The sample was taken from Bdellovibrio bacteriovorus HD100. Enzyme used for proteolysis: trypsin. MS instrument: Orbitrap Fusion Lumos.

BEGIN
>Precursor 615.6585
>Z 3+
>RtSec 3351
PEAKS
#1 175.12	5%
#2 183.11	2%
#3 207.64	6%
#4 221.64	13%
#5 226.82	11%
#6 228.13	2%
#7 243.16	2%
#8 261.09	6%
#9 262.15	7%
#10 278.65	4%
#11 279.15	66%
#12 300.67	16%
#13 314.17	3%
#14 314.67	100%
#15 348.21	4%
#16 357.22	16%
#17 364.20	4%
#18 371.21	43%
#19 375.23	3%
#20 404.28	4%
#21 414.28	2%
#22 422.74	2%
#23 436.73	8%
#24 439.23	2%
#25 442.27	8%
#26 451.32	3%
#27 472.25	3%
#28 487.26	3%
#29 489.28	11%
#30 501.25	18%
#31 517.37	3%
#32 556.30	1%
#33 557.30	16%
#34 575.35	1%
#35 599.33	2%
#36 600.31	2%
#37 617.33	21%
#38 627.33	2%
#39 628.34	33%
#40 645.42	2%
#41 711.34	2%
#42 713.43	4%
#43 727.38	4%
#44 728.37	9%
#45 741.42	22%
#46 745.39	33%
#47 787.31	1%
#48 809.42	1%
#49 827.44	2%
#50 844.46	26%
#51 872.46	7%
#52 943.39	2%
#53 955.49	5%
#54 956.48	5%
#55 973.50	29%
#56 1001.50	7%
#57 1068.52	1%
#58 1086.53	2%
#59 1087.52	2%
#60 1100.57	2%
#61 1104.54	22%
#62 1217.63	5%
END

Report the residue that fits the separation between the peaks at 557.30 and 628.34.
gap=71.04; residue=alanine (A); residue mass=71.04

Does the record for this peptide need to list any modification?
Yes. To be listed: a TMTpro tag on the N-terminus.

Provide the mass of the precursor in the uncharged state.
Neutral mass: 1843.954 Da; formula: (m/z − 1.00728) × 3.

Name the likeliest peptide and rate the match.
(tmtpro)-HDALMEVQQNISR (prob. 99%)

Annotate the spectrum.
y1 (175.12) | y2 (262.15) | y3 (375.23) | y4 (489.28) | y5 (617.33) | y6 (745.39) | y7 (844.46) | y7(2+) (422.74) | y8 (973.50) | y8(2+) (487.26) | y9 (1104.54) | y10 (1217.63) | b1 (442.27) | b1(2+) (221.64) | b2 (557.30) | b2(2+) (279.15) | b3 (628.34) | b3(2+) (314.67) | b4 (741.42) | b4(2+) (371.21) | b5 (872.46) | b5(2+) (436.73) | b6 (1001.50) | b6(2+) (501.25) | b7 (1100.57) | y4-NH3 (472.25) | y5-H2O (599.33) | y5-NH3 (600.31) | y6-H2O (727.38) | y6-NH3 (728.37) | y6-H2O(2+) (364.20) | y7-NH3 (827.44) | y8-H2O (955.49) | y8-NH3 (956.48) | y9-H2O (1086.53) | y9-NH3 (1087.52) | a1 (414.28) | a4 (713.43) | int. VQ (228.13) | int. ME (261.09)

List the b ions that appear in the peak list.
b1, b2, b3, b4, b5, b6 and b7.

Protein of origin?
Ribosomal protein uS12 methylthiotransferase RimO (rimO, Q6MGT1), residues 371 to 383.

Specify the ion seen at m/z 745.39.
Peak at m/z 745.39, assigned y6: the last 6 residues (QQNISR), charge 1+.